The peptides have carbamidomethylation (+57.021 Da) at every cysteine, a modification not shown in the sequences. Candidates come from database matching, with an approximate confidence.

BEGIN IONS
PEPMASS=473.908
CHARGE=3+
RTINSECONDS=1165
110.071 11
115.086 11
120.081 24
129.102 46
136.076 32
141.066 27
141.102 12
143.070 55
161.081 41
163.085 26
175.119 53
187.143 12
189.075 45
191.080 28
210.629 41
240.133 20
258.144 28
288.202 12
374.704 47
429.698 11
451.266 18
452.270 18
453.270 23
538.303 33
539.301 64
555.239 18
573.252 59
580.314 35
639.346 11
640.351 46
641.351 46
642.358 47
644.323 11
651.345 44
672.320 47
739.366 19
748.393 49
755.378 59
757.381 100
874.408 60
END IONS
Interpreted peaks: 580.314 (y5); 651.345 (y6 +A); 748.393 (y7 +P); 374.704 (y7^2); 258.144 (b2 +KE); 573.252 (b5 +EGE); 672.320 (b6 +V); 129.102 (y1-H2O); 240.133 (b2-H2O); 555.239 (b5-H2O); 644.323 (a6); 120.081 (F immonium)
Call: KEEGEVPASAFQK, 90%
Elemental formula: C62H98N16O22
Share of listed intensity explained: 31%
Backbone bonds with an ion: 5 of 12
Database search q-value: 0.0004
Organism: Homo sapiens
Precursor neutral mass: 1418.702 Da
Peptide ends: one end was not made by the enzyme
Residues the ladder does not order: K1-E2, E3-E5, S9-K13

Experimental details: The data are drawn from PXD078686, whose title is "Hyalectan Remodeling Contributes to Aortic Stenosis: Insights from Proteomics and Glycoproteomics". The specimen is from Homo sapiens. The sample: material: aortic valve leaflet; extract: 4 M guanidine hydrochloride extract (core matrisome), deglycosylated. Enzymatic digestion was performed using trypsin. Mass spectrometer Q Exactive HF, fragmentation HCD.